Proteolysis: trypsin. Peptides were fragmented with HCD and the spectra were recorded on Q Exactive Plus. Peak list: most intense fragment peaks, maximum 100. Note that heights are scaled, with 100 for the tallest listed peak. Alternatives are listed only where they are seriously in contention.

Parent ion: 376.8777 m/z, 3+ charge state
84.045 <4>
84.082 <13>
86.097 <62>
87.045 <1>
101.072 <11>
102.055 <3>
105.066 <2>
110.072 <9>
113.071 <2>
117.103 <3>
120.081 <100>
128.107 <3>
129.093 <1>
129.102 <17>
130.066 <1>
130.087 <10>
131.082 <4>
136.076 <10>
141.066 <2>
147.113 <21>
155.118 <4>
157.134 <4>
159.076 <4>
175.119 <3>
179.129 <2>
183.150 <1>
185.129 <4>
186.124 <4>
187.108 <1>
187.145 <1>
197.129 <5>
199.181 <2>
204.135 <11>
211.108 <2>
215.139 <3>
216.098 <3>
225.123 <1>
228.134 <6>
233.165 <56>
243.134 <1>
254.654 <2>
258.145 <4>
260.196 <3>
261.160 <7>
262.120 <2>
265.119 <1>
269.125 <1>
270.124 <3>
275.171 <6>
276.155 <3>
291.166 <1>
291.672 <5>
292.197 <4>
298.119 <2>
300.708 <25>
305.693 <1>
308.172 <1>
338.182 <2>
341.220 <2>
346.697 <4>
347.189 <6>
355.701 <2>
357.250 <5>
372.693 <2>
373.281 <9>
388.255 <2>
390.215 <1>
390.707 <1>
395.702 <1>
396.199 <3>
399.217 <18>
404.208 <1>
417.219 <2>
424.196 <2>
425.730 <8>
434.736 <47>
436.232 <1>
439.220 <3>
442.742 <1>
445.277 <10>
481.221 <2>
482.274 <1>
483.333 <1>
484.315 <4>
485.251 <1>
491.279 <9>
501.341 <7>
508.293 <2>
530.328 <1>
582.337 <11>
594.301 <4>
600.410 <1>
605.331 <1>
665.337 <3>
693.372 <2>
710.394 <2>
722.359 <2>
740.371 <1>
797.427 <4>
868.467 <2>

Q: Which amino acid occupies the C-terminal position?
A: K = lysine.

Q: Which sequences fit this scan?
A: FIASQHGLAGK
ID confidence: 0.99

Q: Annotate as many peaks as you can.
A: 84.045: imm. Q-NH3, 84.082: imm. K-NH3, 86.097: imm. L/I, 101.072: imm. Q, 110.072: imm. H, 120.081: imm. F, 129.102: y1-H2O, 130.087: y1-NH3, 131.082: int AS-CO, 141.066: int AS-H2O, 147.113: y1, 157.134: int IA-CO, 159.076: int AS, 185.129: int IA, 186.124: y2-H2O, 187.108: y2-NH3, 204.135: y2, 216.098: int SQ, 233.165: a2, 258.145: y3-NH3, 261.160: b2, 275.171: y3, 291.672: y6(2+), 308.172: int HGL, 347.189: y7-NH3(2+), 355.701: y7(2+), 388.255: y4, 390.215: y8-H2O(2+), 390.707: y8-NH3(2+), 399.217: y8(2+), 424.196: int ASQH, 425.730: y9-H2O(2+), 434.736: y9(2+), 436.232: int QHGL, 445.277: y5, 482.274: y10-H2O(2+), 491.279: y10(2+), 582.337: y6, 693.372: y7-NH3, 710.394: y7, 797.427: y8, 868.467: y9

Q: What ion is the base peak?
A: Ion imm. F is the peak at m/z 120.081: the immonium ion of phenylalanine.

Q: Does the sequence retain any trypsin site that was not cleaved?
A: No site was missed.